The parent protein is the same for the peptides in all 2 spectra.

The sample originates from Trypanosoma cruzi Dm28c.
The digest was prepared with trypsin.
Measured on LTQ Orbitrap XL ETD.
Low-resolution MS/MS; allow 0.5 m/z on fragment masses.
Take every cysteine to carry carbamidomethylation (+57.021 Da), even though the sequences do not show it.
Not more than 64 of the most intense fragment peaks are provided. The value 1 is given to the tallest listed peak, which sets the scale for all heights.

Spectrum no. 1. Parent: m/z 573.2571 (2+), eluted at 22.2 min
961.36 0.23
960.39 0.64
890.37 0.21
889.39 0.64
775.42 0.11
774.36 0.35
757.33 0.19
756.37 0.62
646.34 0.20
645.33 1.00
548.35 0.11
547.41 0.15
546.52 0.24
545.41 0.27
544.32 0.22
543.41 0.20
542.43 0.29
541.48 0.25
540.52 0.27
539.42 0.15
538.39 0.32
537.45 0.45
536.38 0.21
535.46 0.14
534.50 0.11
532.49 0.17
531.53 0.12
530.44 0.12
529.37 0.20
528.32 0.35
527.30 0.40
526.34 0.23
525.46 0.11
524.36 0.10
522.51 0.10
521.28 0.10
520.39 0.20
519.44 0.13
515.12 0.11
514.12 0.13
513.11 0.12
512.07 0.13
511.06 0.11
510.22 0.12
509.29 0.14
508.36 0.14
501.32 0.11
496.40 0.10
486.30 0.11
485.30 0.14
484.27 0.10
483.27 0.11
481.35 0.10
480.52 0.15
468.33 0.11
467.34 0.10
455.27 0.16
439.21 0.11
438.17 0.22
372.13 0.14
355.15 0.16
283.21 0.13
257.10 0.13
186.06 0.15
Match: ANADT[Formyl]PNDATK, probability 90%
Annotation:
y6	645.33
y7	774.36
y8	889.39
y9	960.39
b2	186.06
b3	257.10
b4	372.13
b5	501.32
b4-NH3	355.15
b5-H2O	483.27
y6 isotope	646.34
y7 isotope	775.42
y8 isotope	890.37
y9 isotope	961.36

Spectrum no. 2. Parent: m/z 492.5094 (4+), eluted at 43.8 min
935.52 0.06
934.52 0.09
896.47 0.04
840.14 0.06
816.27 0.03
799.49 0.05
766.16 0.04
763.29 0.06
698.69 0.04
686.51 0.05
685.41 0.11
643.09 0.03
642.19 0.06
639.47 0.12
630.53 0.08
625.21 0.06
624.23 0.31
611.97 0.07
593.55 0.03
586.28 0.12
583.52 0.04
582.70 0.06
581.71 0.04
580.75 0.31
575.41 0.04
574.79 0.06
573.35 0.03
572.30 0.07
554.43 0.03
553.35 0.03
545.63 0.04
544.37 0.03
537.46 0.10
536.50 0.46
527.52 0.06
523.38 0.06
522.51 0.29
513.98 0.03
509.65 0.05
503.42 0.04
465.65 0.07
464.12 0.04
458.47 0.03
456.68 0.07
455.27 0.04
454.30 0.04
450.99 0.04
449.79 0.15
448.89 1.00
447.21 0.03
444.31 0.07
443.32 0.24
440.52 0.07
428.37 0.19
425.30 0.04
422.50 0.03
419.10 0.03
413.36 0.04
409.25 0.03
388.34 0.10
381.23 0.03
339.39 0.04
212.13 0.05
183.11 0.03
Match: PLQVDHLMHPNIEPGAAK, probability 99%
Annotation:
y5	443.32
y6	572.30
y7	685.41
y8	799.49
y9	896.47
y9++	448.89
y12++	639.47
y16+++	586.28
y17+++	624.23
b5	553.35
b8	934.52
b9++	536.50
b11+++	428.37
y12-H2O++	630.53
y5 isotope	444.31
y6 isotope	573.35
y7 isotope	686.51

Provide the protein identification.
pyruvate, phosphate dikinase (TCDM_00696, V5BBD4).

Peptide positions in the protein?
PLQVDHLMHPNIEPGAAK (398-415), ANADTPNDATK (564-574).

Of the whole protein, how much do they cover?
Of the 794 residues in the protein, the peptides cover 29, or 4%.